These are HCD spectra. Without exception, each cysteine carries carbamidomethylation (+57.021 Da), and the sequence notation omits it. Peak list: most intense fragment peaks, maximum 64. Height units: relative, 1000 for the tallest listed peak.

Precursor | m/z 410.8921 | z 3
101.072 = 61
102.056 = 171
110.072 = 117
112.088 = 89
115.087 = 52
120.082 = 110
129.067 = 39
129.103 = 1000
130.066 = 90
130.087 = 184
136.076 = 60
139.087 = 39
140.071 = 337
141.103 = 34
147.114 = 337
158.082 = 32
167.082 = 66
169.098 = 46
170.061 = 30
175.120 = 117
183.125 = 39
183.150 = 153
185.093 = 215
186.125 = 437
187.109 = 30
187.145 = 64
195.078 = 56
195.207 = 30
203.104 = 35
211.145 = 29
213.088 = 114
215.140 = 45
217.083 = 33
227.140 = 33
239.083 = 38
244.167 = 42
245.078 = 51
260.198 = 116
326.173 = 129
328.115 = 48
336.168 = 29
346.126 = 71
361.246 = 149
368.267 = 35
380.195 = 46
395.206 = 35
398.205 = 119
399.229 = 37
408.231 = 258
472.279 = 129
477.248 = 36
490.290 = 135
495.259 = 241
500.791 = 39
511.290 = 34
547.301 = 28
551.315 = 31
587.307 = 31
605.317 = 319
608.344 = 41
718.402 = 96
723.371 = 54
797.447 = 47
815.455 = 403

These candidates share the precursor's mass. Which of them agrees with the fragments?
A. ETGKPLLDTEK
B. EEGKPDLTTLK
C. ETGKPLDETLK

C, i.e. ETGKPLDETLK. In terms of matched b and y ions, the counts are 8 for A, 4 for B and 11 for C.

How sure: 99%
Annotation:
* 129.103 = y1-H2O
* 186.125 = internal GK
* 815.455 = y7
* 147.114 = y1
* 605.317 = y5
* 408.231 = y7++
* 495.259 = b5-H2O
* 130.087 = y1-NH3
* 102.056 = a1
* 183.150 = internal PL-CO
* 361.246 = y3
* 490.290 = y4
* 326.173 = internal PLD
* 472.279 = y8++
* 398.205 = b4-H2O
* 260.198 = y2
* 213.088 = b2-H2O
* 718.402 = y6
* 346.126 = internal DET
* 187.145 = internal TL-CO
* 723.371 = b7-H2O
* 245.078 = internal DE
* 328.115 = internal DET-H2O
* 797.447 = y7-H2O
* 215.140 = internal TL
* 608.344 = b6-H2O
* 500.791 = y9++
* 399.229 = y7-H2O++
* 203.104 = a2
* 217.083 = internal DE-CO
* 587.307 = y5-H2O
* 551.315 = y10++
* 211.145 = internal PL